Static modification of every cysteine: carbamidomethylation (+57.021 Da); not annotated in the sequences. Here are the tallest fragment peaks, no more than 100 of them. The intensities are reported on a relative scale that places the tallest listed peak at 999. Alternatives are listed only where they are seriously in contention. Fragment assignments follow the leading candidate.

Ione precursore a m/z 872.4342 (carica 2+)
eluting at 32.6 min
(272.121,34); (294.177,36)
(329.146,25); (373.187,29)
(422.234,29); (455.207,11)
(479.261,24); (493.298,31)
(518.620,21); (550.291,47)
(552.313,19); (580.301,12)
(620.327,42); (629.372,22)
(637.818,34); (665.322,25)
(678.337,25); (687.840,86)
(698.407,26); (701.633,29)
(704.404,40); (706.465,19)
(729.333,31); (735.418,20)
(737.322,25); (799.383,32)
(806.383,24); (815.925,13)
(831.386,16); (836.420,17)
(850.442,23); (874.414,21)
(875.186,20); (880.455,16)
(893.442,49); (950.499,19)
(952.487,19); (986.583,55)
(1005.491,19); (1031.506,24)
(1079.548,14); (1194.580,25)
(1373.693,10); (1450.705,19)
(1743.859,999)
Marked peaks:
ion	m/z
y2 +FK	294.18
y3 +Q	422.23
y4 +G	479.26
y5 +A	550.29
y6 +D	665.32
y8 +VE	893.44
y12	1373.69
b3 +DGV	272.12
b9	950.50
b10 +E	1079.55
b11 +D	1194.58
b14 +AGQ	1450.71
b15++ +F	799.38
y12-H2O++	678.34
precursor	1743.86
Best hit: DGVVTQ(+0.98)LHVEDAGQFK
Certainty: very likely, 95%
Other candidates: none
Mods: deamidation on Q6
Chemical formula: C76H118N20O27
Monoisotopic mass: 1742.8475 Da
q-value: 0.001
From protein: Glutathione-dependent peroxiredoxin (CCNA_03505, A0A0H3CD91)
Organism: Caulobacter vibrioides
Observed mass: 1742.854 Da
Stretches of unproven order: D1-V3, T5-H8

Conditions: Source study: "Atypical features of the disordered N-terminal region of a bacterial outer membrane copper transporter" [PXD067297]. Taxon: Caulobacter vibrioides NA1000. Experimental condition: strain: NA1000; medium: PYE. Protease used: trypsin. Which instrument? timsTOF Pro.